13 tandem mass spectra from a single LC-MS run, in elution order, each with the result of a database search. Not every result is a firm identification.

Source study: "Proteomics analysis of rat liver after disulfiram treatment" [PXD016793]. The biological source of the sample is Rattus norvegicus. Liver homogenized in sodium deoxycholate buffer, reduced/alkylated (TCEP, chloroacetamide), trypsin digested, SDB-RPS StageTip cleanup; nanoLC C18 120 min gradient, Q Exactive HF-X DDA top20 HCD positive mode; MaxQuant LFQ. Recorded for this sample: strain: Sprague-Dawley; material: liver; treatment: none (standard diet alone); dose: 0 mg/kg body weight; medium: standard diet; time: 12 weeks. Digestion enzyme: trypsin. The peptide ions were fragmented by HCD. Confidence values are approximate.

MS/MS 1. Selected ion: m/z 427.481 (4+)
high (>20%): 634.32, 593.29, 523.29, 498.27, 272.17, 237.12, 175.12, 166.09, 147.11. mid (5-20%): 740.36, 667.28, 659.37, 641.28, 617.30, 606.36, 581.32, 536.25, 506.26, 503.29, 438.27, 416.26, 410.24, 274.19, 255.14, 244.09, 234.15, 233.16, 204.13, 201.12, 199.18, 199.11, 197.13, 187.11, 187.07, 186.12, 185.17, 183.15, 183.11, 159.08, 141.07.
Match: GATYGKPVHHGVN(+0.98)QLK (less likely); alternatively GATYGKPVHHGVNQ(+0.98)LK (less likely)
Localization is not certain.
Precursor neutral mass: 1705.895 Da
Peak identities (first sequence): 147.11 (y1), 659.37 (y6), 503.29 (y4)

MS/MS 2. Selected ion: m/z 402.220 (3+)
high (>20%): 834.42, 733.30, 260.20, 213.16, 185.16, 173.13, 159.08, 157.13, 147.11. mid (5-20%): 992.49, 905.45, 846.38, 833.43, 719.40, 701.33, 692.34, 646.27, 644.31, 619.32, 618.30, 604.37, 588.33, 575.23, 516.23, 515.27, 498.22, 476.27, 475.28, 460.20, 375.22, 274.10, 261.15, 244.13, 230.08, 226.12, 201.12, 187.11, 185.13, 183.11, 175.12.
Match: VLSADDKTN(+0.98)IK (almost certain)
Mods: deamidation on N9
Theoretical neutral mass: 1203.6347 Da
Share of listed intensity explained: 66%
Backbone bonds with an ion: 9 of 10
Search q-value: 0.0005
Precursor neutral mass: 1203.638 Da
Peak identities: 185.16 (a2), 147.11 (y1), 260.20 (y2), 159.08 (int(SA)), 834.42 (y7), 173.13 (int(LS-CO)), 213.16 (b2), 201.12 (int(LS)), 274.10 (int(SAD)), 476.27 (y4), 719.40 (y6), 460.20 (int(DDKT)), 183.11 (int(LS-H2O)), 375.22 (y3), 244.13 (int(DK)), 905.45 (y8), 604.37 (y5), 992.49 (y9)

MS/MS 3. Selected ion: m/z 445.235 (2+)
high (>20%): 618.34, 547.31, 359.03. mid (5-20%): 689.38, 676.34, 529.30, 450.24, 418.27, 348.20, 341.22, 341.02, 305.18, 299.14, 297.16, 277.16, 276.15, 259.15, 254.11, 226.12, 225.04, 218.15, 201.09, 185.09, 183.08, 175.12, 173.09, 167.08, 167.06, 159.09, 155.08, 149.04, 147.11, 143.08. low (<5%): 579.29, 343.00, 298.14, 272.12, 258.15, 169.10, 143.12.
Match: EAAAELSAK (almost certain)
Mods: none
Theoretical neutral mass: 888.4553 Da
Share of listed intensity explained: 38%
Backbone bonds with an ion: 7 of 8
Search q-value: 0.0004
Precursor neutral mass: 888.455 Da
Peak identities: 618.34 (y6), 547.31 (y5), 689.38 (y7), 418.27 (y4), 173.09 (a2), 305.18 (y3), 147.11 (y1), 201.09 (b2), 254.11 (b3-H2O), 183.08 (b2-H2O), 218.15 (y2), 529.30 (y5-H2O), 272.12 (b3)

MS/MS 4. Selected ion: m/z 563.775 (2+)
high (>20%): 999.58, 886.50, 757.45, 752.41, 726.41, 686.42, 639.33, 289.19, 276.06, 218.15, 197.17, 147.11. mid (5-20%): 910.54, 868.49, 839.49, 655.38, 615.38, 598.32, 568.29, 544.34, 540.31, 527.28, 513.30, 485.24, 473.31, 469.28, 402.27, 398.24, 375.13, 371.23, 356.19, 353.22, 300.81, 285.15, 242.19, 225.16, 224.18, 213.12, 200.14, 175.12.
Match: C(+57.02)DVLAQAGHR (highly likely)
Mods: carbamidomethylation on C1
Theoretical neutral mass: 1125.5349 Da
Share of listed intensity explained: 14%
Backbone bonds with an ion: 5 of 9
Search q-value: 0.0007
Precursor neutral mass: 1125.535 Da
Peak identities: 276.06 (b2), 752.41 (y7), 639.33 (y6), 375.13 (b3), 568.29 (y5), 175.12 (y1)

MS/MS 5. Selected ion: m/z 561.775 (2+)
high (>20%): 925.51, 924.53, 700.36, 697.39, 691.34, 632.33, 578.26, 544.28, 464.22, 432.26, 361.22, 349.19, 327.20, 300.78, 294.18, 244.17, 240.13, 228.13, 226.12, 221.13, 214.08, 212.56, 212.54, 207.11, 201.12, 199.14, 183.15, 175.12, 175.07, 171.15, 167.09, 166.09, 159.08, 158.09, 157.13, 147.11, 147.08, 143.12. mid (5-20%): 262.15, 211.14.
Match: SSGSLLNN(+0.98)AMK (highly likely)
Mods: deamidation on N8
Theoretical neutral mass: 1121.5387 Da
Share of listed intensity explained: 21%
Backbone bonds with an ion: 6 of 10
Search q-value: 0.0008
Precursor neutral mass: 1121.535 Da
Peak identities: 147.11 (y1), 691.34 (y6), 147.08 (a2), 214.08 (b3-H2O), 464.22 (y4), 175.07 (b2), 578.26 (y5), 349.19 (y3)

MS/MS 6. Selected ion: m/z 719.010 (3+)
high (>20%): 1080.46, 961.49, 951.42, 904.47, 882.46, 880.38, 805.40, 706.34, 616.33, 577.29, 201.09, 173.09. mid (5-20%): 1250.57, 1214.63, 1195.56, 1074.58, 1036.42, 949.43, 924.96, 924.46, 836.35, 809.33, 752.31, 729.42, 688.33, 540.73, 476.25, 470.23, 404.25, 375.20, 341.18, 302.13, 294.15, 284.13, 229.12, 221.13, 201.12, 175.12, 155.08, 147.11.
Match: GIGHEEEGAAEIGVVETTAER with an M+1 precursor (highly likely)
Mods: none
Theoretical neutral mass: 2153.0237 Da
Share of listed intensity explained: 74%
Backbone bonds with an ion: 12 of 20
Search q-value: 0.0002
Precursor neutral mass: 2154.008 Da (M+1 peak)
Peak identities: 961.49 (y9), 805.40 (y7), 706.34 (y6), 1080.46 (b11), 201.09 (int(AE)), 173.09 (int(TA)), 577.29 (y5), 951.42 (b10), 880.38 (b9), 904.47 (y8), 1250.57 (b13), 1074.58 (y10), 175.12 (y1), 155.08 (int(TA-H2O)), 201.12 (int(VE-CO)), 476.25 (y4), 752.31 (b7), 375.20 (y3), 229.12 (int(VE)), 302.13 (int(TAE)), 540.73 (b11++)

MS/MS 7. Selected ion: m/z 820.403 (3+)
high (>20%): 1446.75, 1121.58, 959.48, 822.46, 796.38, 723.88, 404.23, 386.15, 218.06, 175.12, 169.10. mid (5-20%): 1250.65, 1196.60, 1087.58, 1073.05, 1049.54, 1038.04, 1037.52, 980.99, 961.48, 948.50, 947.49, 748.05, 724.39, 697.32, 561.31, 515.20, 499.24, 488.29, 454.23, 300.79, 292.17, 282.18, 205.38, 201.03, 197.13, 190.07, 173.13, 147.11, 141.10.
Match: GC(+57.02)PALGDENVPVYKPQ(+0.98)TLDTQR (more likely than not)
Precursor neutral mass: 2458.187 Da
Peak identities: 959.48 (y8), 1446.75 (y12), 169.10 (int(PA)), 218.06 (b2), 404.23 (y3), 175.12 (y1), 386.15 (b4), 723.88 (y12++), 1121.58 (y20++), 141.10 (int(PA-CO)), 748.05 (y20+++), 282.18 (int(PAL)), 292.17 (int(YK)), 1250.65 (y10), 190.07 (a2), 980.99 (y17++), 1087.58 (y9), 197.13 (int(VP)), 499.24 (b5), 488.29 (int(PVYK)), 454.23 (int(PALGD)), 1073.05 (y19++), 1037.52 (y18++)

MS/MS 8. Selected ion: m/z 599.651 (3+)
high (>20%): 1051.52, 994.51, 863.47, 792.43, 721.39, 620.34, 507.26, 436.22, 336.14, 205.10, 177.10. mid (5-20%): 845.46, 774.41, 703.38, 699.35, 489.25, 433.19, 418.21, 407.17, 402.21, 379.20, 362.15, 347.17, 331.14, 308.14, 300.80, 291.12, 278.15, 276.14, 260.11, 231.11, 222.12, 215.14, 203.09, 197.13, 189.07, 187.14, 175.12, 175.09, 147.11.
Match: FGVLYTHNKEVASAMK with an M+2 precursor (more likely than not)
Precursor neutral mass: 1795.931 Da (M+2 peak)
Peak identities: 863.47 (y8), 205.10 (b2), 507.26 (y5), 436.22 (y4), 177.10 (a2), 278.15 (y2), 147.11 (y1), 418.21 (y4-H2O), 845.46 (y8-H2O), 489.25 (y9++)

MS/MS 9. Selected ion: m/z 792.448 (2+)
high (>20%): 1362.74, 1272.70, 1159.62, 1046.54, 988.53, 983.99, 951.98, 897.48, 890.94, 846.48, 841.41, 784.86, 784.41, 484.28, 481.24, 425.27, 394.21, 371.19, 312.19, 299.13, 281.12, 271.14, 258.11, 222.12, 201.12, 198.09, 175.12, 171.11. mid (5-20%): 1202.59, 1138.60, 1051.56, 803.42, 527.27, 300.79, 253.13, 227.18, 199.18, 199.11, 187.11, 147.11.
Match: TPILLGSVAH(+15.99)QIYR (less likely)
Precursor neutral mass: 1582.881 Da
Peak identities: 1046.54 (y9), 175.12 (y1), 1159.62 (y10), 312.19 (b3), 1272.70 (y11), 425.27 (b4), 171.11 (a2), 199.11 (b2), 803.42 (y6)

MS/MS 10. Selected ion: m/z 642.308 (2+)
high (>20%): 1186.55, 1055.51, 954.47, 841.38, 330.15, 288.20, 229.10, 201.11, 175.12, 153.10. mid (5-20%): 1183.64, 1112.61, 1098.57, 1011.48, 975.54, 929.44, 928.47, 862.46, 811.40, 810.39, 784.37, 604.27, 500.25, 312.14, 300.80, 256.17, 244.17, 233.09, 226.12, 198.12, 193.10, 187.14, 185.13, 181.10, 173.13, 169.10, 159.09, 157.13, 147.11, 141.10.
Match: PMTLGYW(+31.99)DIR (highly likely)
Mods: dioxidation on W7
Theoretical neutral mass: 1282.6016 Da
Share of listed intensity explained: 64%
Backbone bonds with an ion: 7 of 9
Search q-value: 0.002
Precursor neutral mass: 1282.601 Da
Peak identities: 288.20 (y2), 1055.51 (y8), 201.11 (a2), 841.38 (y6), 229.10 (b2), 954.47 (y7), 330.15 (b3), 1186.55 (y9), 175.12 (y1), 312.14 (b3-H2O), 159.09 (imm(W)), 784.37 (y5), 233.09 (int(MT)), 604.27 (y4-NH3), 500.25 (b5)

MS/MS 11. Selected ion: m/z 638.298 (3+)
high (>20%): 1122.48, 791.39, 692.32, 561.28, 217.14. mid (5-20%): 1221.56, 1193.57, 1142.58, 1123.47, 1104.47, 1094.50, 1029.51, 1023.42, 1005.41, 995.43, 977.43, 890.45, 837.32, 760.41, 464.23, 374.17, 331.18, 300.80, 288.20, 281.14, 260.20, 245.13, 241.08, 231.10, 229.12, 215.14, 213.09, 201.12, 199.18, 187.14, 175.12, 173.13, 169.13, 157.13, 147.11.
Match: EEDATLSSPAVVMPTMGR, carrying a sodium ion in place of a proton (+21.982 Da) at an undetermined site (about even)
Precursor neutral mass: 1911.872 Da
Peak identities: 561.28 (y5), 692.32 (y6), 791.39 (y7), 1122.48 (b11), 187.14 (int(TL-CO)), 201.12 (int(LS)), 175.12 (y1), 1005.41 (b10-H2O), 1023.42 (b10), 1104.47 (b11-H2O), 173.13 (int(LS-CO)), 281.14 (y5++), 464.23 (y4), 1221.56 (b12), 1193.57 (a12), 231.10 (a2), 837.32 (b8-H2O), 215.14 (int(TL)), 241.08 (b2-H2O), 1094.50 (a11), 890.45 (y8)

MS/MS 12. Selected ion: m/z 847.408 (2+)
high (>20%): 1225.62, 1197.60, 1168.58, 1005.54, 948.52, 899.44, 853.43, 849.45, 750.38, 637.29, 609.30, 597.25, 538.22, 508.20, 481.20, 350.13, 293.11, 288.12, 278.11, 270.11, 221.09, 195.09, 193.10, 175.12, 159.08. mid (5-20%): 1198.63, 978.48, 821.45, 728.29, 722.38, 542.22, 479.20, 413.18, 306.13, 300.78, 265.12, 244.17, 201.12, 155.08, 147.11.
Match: DLDHGVLVVGYGYEGT (almost certain)
Mods: none
Theoretical neutral mass: 1692.7995 Da
Share of listed intensity explained: 74%
Backbone bonds with an ion: 10 of 15
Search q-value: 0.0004
Precursor neutral mass: 1692.801 Da
Peak identities: 750.38 (b7), 849.45 (b8), 637.29 (b6), 193.10 (int(GY-CO)), 948.52 (b9), 1005.54 (b10), 1225.62 (b12), 221.09 (int(GY)), 159.08 (y2-H2O), 538.22 (b5), 293.11 (int(YE)), 350.13 (int(GYE)), 609.30 (a6), 288.12 (y3-H2O), 508.20 (y5-H2O), 195.09 (int(HG)), 481.20 (b4), 1168.58 (b11), 278.11 (int(GYG)), 201.12 (a2), 821.45 (a8), 306.13 (y3), 728.29 (y7-H2O), 265.12 (int(YE-CO)), 722.38 (a7)

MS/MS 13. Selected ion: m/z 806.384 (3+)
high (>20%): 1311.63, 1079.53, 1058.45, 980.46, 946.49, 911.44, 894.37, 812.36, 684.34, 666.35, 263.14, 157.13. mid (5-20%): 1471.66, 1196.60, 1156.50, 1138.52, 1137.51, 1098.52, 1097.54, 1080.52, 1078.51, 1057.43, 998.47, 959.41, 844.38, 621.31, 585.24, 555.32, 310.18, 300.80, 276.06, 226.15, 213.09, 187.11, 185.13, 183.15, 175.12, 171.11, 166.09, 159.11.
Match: DNFAHVQVSVVDC(+57.02)PDLTKEPF (almost certain)
Mods: carbamidomethylation on C13
Theoretical neutral mass: 2416.1369 Da
Share of listed intensity explained: 59%
Backbone bonds with an ion: 10 of 20
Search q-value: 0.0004
Precursor neutral mass: 2416.130 Da
Peak identities: 263.14 (y2), 1079.53 (b10-H2O), 980.46 (b9-H2O), 911.44 (b8), 812.36 (b7), 1311.63 (b12), 946.49 (y8), 998.47 (b9), 1097.54 (b10), 585.24 (b5), 1196.60 (b11), 159.11 (int(VS-CO)), 187.11 (int(VS)), 1471.66 (b13), 555.32 (int(PDLTK)), 213.09 (int(PD)), 1080.52 (b10-NH3), 166.09 (y1), 276.06 (int(DC(+57.02)))